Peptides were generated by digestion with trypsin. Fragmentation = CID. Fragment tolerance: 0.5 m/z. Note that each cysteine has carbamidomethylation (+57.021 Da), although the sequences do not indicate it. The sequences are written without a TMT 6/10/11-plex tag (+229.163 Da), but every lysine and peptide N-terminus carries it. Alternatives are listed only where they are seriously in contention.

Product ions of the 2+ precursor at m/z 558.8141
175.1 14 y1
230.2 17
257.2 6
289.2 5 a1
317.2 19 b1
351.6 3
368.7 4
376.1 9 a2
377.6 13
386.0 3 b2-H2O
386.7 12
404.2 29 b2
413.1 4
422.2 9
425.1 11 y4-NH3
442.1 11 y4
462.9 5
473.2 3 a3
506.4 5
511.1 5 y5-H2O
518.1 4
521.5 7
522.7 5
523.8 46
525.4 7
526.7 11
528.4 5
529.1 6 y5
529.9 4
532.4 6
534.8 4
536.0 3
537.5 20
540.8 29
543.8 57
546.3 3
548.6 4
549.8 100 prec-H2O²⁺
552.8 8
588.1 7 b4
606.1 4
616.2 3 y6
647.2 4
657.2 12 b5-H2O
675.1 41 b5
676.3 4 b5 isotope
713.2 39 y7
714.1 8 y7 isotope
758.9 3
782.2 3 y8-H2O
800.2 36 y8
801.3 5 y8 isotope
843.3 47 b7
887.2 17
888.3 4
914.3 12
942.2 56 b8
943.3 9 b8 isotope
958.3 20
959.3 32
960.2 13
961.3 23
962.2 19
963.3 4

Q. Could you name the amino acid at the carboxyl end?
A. Arginine [R].

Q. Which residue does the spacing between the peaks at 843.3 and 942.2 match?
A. The difference is 98.9, which corresponds to valine (V), residue mass 99.1.

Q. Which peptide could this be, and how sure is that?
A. SSPSSPAVR (near certain)

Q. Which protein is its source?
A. Trafficking protein particle complex subunit 14 (Trappc14, Q3UTZ3), residues 494 to 502.

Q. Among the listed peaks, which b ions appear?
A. b1, b2, b4, b5, b7 and b8.

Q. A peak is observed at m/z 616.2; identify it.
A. m/z 616.2 is labelled y6, which refers to the last 6 residues (SSPAVR), charge 1+.